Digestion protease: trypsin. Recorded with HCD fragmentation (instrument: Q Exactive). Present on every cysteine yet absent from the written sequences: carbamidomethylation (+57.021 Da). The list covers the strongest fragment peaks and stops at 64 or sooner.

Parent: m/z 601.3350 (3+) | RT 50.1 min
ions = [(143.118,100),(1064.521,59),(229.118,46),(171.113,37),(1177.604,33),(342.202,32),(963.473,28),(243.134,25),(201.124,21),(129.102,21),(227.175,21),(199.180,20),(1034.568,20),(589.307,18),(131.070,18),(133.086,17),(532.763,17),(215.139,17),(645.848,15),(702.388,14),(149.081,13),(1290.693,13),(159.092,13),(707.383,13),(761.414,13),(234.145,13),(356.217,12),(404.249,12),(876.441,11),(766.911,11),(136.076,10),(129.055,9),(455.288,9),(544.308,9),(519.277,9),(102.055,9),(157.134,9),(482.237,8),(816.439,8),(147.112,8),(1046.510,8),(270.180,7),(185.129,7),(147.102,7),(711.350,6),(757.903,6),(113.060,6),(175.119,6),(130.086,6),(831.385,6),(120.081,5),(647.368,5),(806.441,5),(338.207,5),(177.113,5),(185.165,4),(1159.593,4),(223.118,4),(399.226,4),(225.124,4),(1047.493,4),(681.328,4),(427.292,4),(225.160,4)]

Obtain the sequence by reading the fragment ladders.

Taking the precursor at m/z 601.3350 with its charge of 3+, we get a neutral mass of 1800.983 Da.

The y ions, taken from the C-terminus, build up from water plus a proton (19.018):
y1 147.112: +128.094 = K
y2 234.145: +87.033 = S
y4 404.249: +170.104 = possibly A + V, or G + L/I
y5 519.277: +115.028 = D
y6 647.368: +128.091 = K
y7 761.414: +114.046 = N
y8 876.441: +115.027 = D
y9 963.473: +87.032 = S
y10 1064.521: +101.048 = T
y11 1177.604: +113.083 = L/I
y12 1290.693: +113.089 = L/I
The gap from the last y ion to the whole peptide (MH+) is 511.30, which corresponds to a gap, not read here

b ions in order from the N-terminus, measured from a proton (1.007):
b2 171.113: +170.106 = possibly A + V, or G + L/I
b3 270.180: +99.067 = V
b4 399.226: +129.046 = E

Between the cleavages of b 399.226 and y 1290.693, by the precursor mass: 113.08 = L/I

These singly charged ions give only part of the sequence: [gap 170.106]VELLLTSDNKD[gap 170.104]SK. L is written for L/I.

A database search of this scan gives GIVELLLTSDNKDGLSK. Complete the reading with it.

170.106: GI, 170.106 by calculation
170.104: GL, 170.106 by calculation
Calculated mass 1800.983 Da; observed 1800.983 Da.

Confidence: near certain
Peak assignments: 102.06 (immonium E); 129.10 (y1-H2O); 130.09 (y1-NH3); 143.12 (a2); 147.11 (y1); 171.11 (b2); 199.18 (int LL-CO); 201.12 (int LS); 215.14 (int LT); 225.12 (int EL-H2O); 227.18 (int LL); 229.12 (int VE); 234.15 (y2); 243.13 (int EL); 270.18 (b3); 338.21 (int ELL-H2O); 342.20 (int IVE); 356.22 (int ELL); 399.23 (b4); 404.25 (y4); 455.29 (int IVEL); 482.24 (y9^2); 519.28 (y5); 532.76 (y10^2); 589.31 (y11^2); 645.85 (y12^2); 647.37 (y6); 702.39 (y13^2); 757.90 (y14-H2O^2); 761.41 (y7); 766.91 (y14^2); 816.44 (y15^2); 876.44 (y8); 963.47 (y9); 1046.51 (y10-H2O); 1047.49 (y10-NH3); 1064.52 (y10); 1159.59 (y11-H2O); 1177.60 (y11); 1290.69 (y12)